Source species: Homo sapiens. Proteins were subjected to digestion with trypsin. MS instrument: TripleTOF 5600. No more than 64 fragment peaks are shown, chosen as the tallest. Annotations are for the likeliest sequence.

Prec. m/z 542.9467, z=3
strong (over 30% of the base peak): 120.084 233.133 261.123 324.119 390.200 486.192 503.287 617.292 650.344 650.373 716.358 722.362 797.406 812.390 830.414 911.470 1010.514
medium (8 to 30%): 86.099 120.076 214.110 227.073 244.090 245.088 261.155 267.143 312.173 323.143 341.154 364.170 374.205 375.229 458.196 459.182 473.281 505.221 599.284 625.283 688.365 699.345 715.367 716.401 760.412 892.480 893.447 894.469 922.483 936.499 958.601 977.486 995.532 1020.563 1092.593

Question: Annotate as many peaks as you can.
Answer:
- y(2), 261.155
- y(3), 390.200
- y(4), 503.287
- y(5), 650.344
- y(6), 797.406
- y(7), 911.470
- y(8), 1010.514
- b(2), 244.090
- b(5), 617.292
- b(6), 716.358
- b(7), 830.414
- b(8), 977.486
- y(7)-H2O, 893.447
- b(3)-NH3, 324.119
- b(4)-H2O, 486.192
- b(5)-H2O, 599.284
- b(6)-NH3, 699.345
- b(7)-H2O, 812.390
- a(6), 688.365
- PY internal, 261.123
- PYL internal, 374.205
- immonium L/I, 86.099

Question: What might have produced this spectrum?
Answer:
- QDPYLVNFFLENK | firm, 99%

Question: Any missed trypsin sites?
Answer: Zero.

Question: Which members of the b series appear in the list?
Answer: b2, b5, b6, b7 and b8.